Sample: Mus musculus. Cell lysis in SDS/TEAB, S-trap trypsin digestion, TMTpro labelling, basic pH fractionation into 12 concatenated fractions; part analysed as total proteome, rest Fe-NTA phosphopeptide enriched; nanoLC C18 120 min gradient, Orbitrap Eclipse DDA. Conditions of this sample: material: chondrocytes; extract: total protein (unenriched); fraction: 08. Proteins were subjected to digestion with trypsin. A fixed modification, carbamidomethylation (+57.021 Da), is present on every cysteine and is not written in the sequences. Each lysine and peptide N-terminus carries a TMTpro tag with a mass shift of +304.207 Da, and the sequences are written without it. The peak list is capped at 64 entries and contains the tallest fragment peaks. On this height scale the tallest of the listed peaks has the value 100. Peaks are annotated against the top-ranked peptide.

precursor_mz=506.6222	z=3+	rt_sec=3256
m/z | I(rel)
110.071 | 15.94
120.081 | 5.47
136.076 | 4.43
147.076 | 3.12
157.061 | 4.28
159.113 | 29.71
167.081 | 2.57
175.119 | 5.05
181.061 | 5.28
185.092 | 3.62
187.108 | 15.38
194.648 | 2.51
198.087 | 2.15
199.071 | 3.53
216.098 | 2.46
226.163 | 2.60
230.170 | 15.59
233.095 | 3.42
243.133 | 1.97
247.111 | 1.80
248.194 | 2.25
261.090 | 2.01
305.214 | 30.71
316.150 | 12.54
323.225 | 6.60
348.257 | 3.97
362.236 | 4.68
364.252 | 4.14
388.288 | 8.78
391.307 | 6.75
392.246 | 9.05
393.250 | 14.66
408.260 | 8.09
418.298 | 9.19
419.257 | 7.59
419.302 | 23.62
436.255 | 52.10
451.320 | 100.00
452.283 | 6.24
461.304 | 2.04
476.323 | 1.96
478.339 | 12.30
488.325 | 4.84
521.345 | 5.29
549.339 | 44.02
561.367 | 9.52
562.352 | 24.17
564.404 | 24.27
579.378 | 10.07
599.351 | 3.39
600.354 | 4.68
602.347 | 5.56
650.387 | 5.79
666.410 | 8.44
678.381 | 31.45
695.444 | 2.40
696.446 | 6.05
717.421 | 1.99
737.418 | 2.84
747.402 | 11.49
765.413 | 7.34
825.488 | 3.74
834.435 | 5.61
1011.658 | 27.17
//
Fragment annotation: y1 +K at 451.320 | y1 2+ at 226.163 | y2 +Q at 579.378 | y3 +S at 666.410 | b1 +M at 436.255 | b2 +L at 549.339 | b3 +E at 678.381 | b4 +S at 765.413 | y2-H2O at 561.367 | y2-NH3 at 562.352 | b4-H2O at 747.402 | b5-H2O at 834.435 | a1 at 408.260 | a2 at 521.345 | a3 at 650.387 | a4 at 737.418 | int(SQ-H2O) at 198.087 | int(SQ) at 216.098 | int(LE) at 243.133 | tag ion at 305.214
Interpretation: MLESSSQK
Confidence: almost certain
Next best: none
PTMs: only the fixed ones | Share of listed intensity explained: 52% | Bond coverage: 7 of 7 | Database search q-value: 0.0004 | Source protein: ER membrane protein complex subunit 4 (Emc4, Q9CZX9) | Residues: 122-129 | Observed mass: 1516.845 Da | Order not shown by the fragments: none